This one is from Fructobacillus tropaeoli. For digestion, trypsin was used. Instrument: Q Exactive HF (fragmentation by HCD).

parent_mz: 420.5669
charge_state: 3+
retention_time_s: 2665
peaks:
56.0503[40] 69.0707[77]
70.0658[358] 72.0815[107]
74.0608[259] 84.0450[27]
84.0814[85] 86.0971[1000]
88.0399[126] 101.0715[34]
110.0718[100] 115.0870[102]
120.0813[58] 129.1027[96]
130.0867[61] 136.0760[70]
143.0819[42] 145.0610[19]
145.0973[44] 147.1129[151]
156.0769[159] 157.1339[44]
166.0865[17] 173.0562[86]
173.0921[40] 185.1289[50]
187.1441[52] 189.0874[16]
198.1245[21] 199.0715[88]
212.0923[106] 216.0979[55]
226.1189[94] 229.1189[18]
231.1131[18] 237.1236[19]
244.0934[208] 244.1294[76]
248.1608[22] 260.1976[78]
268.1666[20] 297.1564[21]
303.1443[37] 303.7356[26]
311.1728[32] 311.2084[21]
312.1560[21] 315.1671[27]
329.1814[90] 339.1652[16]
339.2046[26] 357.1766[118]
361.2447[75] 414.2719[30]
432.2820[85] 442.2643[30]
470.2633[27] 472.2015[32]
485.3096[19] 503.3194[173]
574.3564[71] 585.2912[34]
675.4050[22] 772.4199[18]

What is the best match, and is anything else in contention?
IN[Deamidated]GAIDTAAATIK (confidence 95%)

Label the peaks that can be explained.
74.0608 (y1++) | 84.0814 (Imm-K-NH3) | 86.0971 (Imm-L/I) | 88.0399 (Imm-D) | 115.0870 (int AA-CO) | 129.1027 (y1-H2O) | 130.0867 (y1-NH3) | 143.0819 (int AA) | 145.0610 (int N[Deamidated]G-CO) | 145.0973 (int TA-CO) | 147.1129 (y1) | 157.1339 (int AI-CO) | 173.0562 (int N[Deamidated]G) | 173.0921 (int TA) | 185.1289 (int AI) | 212.0923 (b2-NH3) | 226.1189 (int TAA-H2O) | 229.1189 (b2) | 244.0934 (int N[Deamidated]GA) | 244.1294 (int TAA) | 260.1976 (y2) | 315.1671 (int TAAA) | 329.1814 (a4) | 339.1652 (b4-H2O) | 357.1766 (b4) | 361.2447 (y3) | 414.2719 (y4-H2O) | 432.2820 (y4) | 442.2643 (a5) | 470.2633 (b5) | 485.3096 (y5-H2O) | 503.3194 (y5) | 574.3564 (y6) | 585.2912 (b6) | 675.4050 (y7) | 772.4199 (y8-H2O)

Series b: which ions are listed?
b2, b4, b5 and b6.

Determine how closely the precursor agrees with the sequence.
Taking 420.5662 as the calculated m/z, the error equals +1.6 ppm.

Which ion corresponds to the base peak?
m/z 86.0971 corresponds to Imm-L/I, i.e. the immonium ion of leucine or isoleucine.